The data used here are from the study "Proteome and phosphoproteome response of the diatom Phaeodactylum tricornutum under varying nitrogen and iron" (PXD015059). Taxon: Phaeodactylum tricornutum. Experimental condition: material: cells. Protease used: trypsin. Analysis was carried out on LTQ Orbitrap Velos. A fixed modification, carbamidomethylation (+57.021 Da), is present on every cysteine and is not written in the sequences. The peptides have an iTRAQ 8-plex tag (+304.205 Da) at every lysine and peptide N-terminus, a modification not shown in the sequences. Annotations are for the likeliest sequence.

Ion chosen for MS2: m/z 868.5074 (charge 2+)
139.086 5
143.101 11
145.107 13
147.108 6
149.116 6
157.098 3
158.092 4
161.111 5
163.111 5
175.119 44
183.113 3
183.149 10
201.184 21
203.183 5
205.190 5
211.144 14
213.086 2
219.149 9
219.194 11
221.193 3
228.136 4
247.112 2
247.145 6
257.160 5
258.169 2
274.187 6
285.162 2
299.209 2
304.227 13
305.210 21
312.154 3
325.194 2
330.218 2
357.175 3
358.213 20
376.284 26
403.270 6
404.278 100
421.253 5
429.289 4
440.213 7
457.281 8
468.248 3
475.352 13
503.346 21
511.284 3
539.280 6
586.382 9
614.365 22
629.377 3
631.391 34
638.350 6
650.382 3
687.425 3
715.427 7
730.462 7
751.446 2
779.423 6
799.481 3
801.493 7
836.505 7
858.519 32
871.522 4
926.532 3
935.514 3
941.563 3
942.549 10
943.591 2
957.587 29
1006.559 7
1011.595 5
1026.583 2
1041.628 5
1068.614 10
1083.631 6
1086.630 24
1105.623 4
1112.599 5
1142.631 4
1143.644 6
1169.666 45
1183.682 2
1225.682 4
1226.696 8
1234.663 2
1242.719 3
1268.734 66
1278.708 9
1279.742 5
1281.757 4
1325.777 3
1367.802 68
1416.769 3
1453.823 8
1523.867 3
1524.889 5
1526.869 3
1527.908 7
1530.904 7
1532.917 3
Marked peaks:
| m/z | ion |
|---|---|
| 157.098 | int VG |
| 158.092 | y1-NH3 |
| 175.119 | y1 |
| 183.149 | int PI-CO |
| 211.144 | int PI |
| 219.149 | int FV-CO |
| 228.136 | int VGA |
| 247.112 | int VM[Oxidation] |
| 247.145 | int FV |
| 257.160 | y2-NH3 |
| 274.187 | y2 |
| 305.210 | intact tag |
| 357.175 | int EVGA |
| 358.213 | int PIF |
| 376.284 | a1 |
| 404.278 | b1 |
| 421.253 | y3 |
| 457.281 | int VPIF |
| 475.352 | a2 |
| 503.346 | b2 |
| 586.382 | b3-CH4SO |
| 614.365 | y5-NH3 |
| 631.391 | y5 |
| 650.382 | b3 |
| 715.427 | b4-CH4SO |
| 730.462 | y6 |
| 779.423 | b4 |
| 801.493 | y7 |
| 836.505 | prec-CH4SO++ |
| 858.519 | y8 |
| 871.522 | b6-CH4SO |
| 935.514 | b6 |
| 942.549 | b7-CH4SO |
| 957.587 | y9 |
| 1006.559 | b7 |
| 1041.628 | b8-CH4SO |
| 1068.614 | y10-H2O |
| 1086.630 | y10 |
| 1105.623 | b8 |
| 1169.666 | y11-CH4SO |
| 1268.734 | y12-CH4SO |
Hits: {"VVM[Oxidation]EVGAVPIFVR": 0.99}
PTMs: oxidation on M3
Error: -0.4 ppm
Share of listed intensity explained: 65%
Backbone bonds with an ion: 11 of 12
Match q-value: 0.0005
Taxon: Phaeodactylum tricornutum
Measured neutral mass: 1735.000 Da
Order not shown by the fragments: P9-I10